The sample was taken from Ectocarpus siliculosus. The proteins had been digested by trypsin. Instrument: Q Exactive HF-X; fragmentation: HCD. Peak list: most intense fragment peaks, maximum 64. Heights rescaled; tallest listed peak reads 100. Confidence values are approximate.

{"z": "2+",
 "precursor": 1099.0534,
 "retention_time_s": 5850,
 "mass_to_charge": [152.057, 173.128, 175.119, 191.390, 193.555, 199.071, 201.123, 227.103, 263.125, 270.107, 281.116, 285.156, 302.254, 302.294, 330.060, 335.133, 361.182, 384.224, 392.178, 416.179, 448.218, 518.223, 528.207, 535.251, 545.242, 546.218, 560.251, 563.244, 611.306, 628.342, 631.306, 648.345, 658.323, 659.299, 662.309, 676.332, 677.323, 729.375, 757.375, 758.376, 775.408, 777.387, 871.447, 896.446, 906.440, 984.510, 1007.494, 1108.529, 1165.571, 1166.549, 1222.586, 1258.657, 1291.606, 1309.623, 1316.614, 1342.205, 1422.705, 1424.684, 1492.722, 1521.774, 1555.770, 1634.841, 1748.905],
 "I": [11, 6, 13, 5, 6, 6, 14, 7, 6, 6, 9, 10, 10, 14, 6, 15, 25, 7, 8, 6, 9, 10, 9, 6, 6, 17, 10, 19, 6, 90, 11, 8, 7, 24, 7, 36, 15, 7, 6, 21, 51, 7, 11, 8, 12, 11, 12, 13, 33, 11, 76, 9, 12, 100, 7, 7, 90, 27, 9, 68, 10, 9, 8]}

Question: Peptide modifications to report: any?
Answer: No.

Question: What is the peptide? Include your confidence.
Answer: DLYGNIVLSGGTTMFPGIGER
Conf.: 0.99
Other candidates: none

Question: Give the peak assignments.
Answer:
- 1309.62: y13
- 1422.71: b14
- 628.34: y6
- 1222.59: y12
- 1521.77: y15
- 775.41: b7
- 676.33: b6
- 1165.57: y11
- 361.18: y3
- 659.30: b6-NH3
- 758.38: b7-NH3
- 563.24: b5
- 546.22: b5-NH3
- 335.13: YGN internal
- 201.12: a2
- 1108.53: y10
- 175.12: y1
- 906.44: y8
- 1291.61: y13-H2O
- 1007.49: y9
- 871.45: b8-NH3
- 285.16: GNI internal
- 1634.84: y16
- 448.22: LYGN internal
- 392.18: b3
- 1748.91: y17
- 658.32: b6-H2O
- 384.22: GNIV internal
- 535.25: a5
- 757.38: b7-H2O
- 545.24: b5-H2O
- 611.31: y6-NH3

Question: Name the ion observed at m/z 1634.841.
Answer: What appears at m/z 1634.841 is y16, namely the last 16 residues (IVLSGGTTMFPGIGER), charge 1+.